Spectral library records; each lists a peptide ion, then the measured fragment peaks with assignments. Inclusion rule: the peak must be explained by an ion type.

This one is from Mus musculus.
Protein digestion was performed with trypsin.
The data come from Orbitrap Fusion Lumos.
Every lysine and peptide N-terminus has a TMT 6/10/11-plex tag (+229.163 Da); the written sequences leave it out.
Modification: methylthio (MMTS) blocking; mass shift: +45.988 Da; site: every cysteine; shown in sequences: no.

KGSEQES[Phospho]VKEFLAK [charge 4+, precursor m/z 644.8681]
120.081	5	imm F
230.170	17	whole tag
294.217	1	b1^2+
376.275	10	y1
430.765	3	b4^2+
447.312	4	y2
494.795	2	b5^2+
559.317	4	b6^2+
560.396	3	y3
593.827	5	b7-H3PO4^2+
597.387	2	y6^2+
620.374	100	parent-H3PO4^4+
620.624	57	parent-H3PO4^4+ M+1
624.002	3	b10^3+
640.365	9	parent-H2O^4+
646.919	3	y7^2+
673.024	2	b11^3+
681.430	2	y8-H3PO4^2+
707.465	3	y4
836.508	2	y5
Estimated probability: 0.99

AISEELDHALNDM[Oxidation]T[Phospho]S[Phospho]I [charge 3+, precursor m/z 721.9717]
102.055	12	imm E
110.071	30	imm H
201.123	31	y2-H3PO4
230.170	23	whole tag
301.207	10	b1
414.291	11	b2
501.323	8	b3
562.792	59	b8^2+
598.311	48	b9^2+
630.365	23	b4
654.852	24	b10^2+
711.874	20	b11^2+
712.375	22	b11^2+ M+1
759.408	37	b5
760.879	20	b12-NH3^2+
769.387	61	b12^2+
769.889	100	b12^2+ M+1
842.904	11	b13^2+
872.491	10	b6
987.518	77	b7
1124.576	6	b8
Estimated probability: 0.99

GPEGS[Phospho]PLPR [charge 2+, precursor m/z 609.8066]
175.119	2	y1
230.170	4	whole tag
255.145	6	y2-NH3
272.171	10	y2
287.191	2	b1
482.308	14	y4
513.286	3	b3
560.818	100	parent-H3PO4^2+
570.309	1	b4
600.800	1	parent-H2O^2+
639.329	14	b5-H3PO4
736.381	2	b6-H3PO4
834.445	2	y8-H3PO4
849.464	6	b7-H3PO4
919.446	2	a7
947.441	2	b7
Estimated probability: 0.99

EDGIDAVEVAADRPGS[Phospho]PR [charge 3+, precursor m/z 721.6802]
102.055	4	imm E
175.119	22	y1
229.118	4	ID internal
230.170	28	whole tag
255.145	4	y2-NH3
272.171	93	y2
326.188	18	y6-H3PO4^2+
359.212	7	b1
474.239	16	b2
495.267	12	y5-H3PO4
504.272	7	y10-H3PO4^2+
531.261	6	b3
644.345	7	b4
653.846	6	y13-H3PO4^2+
689.021	90	parent-H3PO4^3+
759.371	36	b5
785.899	8	b13^2+
786.400	10	b13^2+ M+1
796.413	7	y16-H3PO4^2+
830.408	32	b6
854.429	4	b15-NH3^2+
862.937	3	b15^2+
897.446	49	b16-H3PO4^2+
897.947	100	b16-H3PO4^2+ M+1
908.468	5	y9-H3PO4
929.477	12	b7
945.968	8	b17-H3PO4^2+
946.472	10	b17-H3PO4^2+ M+1
1058.519	18	b8
1414.686	8	b12
1415.691	8	b12 M+1
Estimated probability: 0.99